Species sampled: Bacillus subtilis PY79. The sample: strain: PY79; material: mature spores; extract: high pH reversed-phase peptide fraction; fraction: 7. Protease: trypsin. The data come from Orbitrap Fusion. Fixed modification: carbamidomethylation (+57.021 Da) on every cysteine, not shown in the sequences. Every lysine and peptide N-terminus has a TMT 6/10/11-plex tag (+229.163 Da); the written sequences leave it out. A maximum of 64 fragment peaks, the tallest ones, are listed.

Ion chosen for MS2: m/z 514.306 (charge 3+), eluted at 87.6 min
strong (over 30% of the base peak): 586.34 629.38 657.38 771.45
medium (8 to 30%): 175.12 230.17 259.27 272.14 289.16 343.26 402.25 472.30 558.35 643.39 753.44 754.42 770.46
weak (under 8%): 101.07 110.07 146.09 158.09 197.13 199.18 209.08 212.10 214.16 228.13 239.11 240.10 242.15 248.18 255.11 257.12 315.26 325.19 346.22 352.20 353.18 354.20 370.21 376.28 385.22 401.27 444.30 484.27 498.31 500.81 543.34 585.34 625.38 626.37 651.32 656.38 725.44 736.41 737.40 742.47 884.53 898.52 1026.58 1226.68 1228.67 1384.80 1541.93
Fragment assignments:
imm(Q)	101.07
y1-NH3	158.09
y1	175.12
int. IQ-CO	214.16
int. IN	228.13
tag ion	230.17
int. IQ	242.15
int. QQ	257.12
y2-NH3	272.14
y2	289.16
a1	315.26
b1	343.26
int. IQQ	370.21
y3-NH3	385.22
y3	402.25
a2	444.30
b2	472.30
y4-NH3	498.31
a3	558.35
b3	586.34
y5-NH3	626.37
a4	629.38
y5	643.39
b4	657.38
a5	742.47
b5-NH3	753.44
y6-NH3	754.42
b5	770.46
y6	771.45
y7	884.53
b6	898.52
b7	1026.58
Peptide: LENAIQQLINR [0.99]
Modified residues: only the fixed ones; Formula: C64[13C]4H118N19[15N]O20; Share of listed intensity explained: 83%; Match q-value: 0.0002; Protein match: Surfactin synthase subunit 2 (srfAB, Q04747); Protein positions: 1097-1107; Taxon: Bacillus subtilis; Neutral mass: 1539.896 Da